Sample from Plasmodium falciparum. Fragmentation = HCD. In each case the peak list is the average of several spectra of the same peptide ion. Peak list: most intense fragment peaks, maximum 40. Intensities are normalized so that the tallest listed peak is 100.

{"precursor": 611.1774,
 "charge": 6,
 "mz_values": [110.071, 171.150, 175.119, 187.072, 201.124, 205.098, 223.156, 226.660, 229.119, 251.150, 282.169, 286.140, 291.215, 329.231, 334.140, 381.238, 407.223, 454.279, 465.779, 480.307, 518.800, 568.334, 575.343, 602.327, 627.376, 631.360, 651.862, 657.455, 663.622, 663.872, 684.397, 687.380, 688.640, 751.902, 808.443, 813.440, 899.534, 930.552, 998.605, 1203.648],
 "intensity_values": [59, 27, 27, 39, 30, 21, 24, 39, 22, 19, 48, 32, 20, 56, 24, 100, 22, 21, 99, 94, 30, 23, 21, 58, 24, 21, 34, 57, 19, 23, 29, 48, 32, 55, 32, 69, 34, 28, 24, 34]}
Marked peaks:
m/z 381.238: b2
m/z 465.779: y7 2+
m/z 480.307: b3
m/z 813.440: b6
m/z 110.071: immonium H
m/z 602.327: y10 2+
m/z 657.455: y4
m/z 329.231: y4 2+
m/z 751.902: y13 2+
m/z 687.380: y12 2+
m/z 282.169: b1
m/z 187.072: GE internal
m/z 651.862: y11 2+
m/z 1203.648: y10
m/z 286.140: GEV internal
m/z 808.443: y14 2+
m/z 201.124: EV-CO internal
m/z 684.397: b5
m/z 930.552: y7
m/z 175.119: y1
m/z 223.156: HI-CO internal
m/z 334.140: FGE internal
m/z 627.376: b4
m/z 229.119: EV internal
m/z 407.223: b6 2+
m/z 205.098: FG internal
m/z 251.150: HI internal
Candidate: [iTRAQ4plex]-HVVFGEVVEGLDK[iTRAQ4plex]LVHIEAVGTDSGEPLK[iTRAQ4plex]R [probable, 90%]
Matched intensity: 78%
Bond coverage: 14 of 29
Order taken from the database: V7-H16, G21-D23, S24-E26, P27-K29